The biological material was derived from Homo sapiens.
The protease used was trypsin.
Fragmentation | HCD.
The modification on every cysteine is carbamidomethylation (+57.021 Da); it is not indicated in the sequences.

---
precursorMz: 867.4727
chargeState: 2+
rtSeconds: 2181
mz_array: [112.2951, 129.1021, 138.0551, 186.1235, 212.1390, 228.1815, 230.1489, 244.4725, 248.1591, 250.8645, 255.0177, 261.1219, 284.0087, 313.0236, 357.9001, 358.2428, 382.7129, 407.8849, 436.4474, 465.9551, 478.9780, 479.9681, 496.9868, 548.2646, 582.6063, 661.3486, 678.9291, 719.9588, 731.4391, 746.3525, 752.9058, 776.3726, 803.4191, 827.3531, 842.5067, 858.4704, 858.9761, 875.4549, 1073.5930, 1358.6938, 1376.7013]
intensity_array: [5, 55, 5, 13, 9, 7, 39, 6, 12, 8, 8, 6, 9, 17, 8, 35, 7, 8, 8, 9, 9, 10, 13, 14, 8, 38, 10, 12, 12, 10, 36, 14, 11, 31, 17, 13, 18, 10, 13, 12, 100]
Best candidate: KTKPYIQVDIGGGQ[Deamidated]TK [99%]
Modified residues: deamidation on Q14
Elemental formula: C77H128N20O25
Precursor error: -2.9 ppm
Share of listed intensity explained: 64%
Protein: Endoplasmic reticulum chaperone BiP (HSPA5, P11021)
Location: 123-138
Organism: Homo sapiens
Order not shown by the fragments: P4-I6, Q7-V8, G11-Q14, T15-K16
Ions assigned: {"248.1591": "y2", "548.2646": "y6", "661.3486": "y7", "776.3726": "y8", "1376.7013": "y13", "752.9058": "y14^2", "803.4191": "y15^2", "230.1489": "b2", "358.2428": "b3", "731.4391": "b6", "1073.5930": "b9", "129.1021": "y1-18", "1358.6938": "y13-18", "212.1390": "b2-18", "858.4704": "prec-18^2", "261.1219": "internal-PY", "858.9761": "prec-18^2 13C"}